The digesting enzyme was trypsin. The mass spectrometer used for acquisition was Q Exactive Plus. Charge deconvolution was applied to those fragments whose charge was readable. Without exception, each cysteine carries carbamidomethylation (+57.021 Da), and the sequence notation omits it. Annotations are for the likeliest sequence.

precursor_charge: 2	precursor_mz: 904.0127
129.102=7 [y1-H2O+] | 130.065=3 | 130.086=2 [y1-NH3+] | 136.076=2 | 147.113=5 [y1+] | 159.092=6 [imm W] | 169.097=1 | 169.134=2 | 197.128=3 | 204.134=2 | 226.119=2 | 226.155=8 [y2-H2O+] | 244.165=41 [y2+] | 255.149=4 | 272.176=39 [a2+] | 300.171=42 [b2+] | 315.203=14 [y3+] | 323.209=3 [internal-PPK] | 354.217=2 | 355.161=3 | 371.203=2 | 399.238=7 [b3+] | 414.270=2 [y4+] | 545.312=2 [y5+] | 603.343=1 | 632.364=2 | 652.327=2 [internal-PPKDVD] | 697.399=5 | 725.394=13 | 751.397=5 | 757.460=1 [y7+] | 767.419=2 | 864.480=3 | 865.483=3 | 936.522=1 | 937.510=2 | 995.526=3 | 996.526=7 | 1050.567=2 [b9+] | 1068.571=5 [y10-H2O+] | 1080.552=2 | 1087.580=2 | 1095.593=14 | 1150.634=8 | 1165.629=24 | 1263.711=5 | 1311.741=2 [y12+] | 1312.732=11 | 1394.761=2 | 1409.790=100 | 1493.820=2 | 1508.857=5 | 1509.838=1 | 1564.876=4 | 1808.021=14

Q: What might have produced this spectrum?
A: WIVPPKDVDVIMVAPK
Reliability: 0.99

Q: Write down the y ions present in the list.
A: y1, y2, y3, y4, y5, y7 and y12.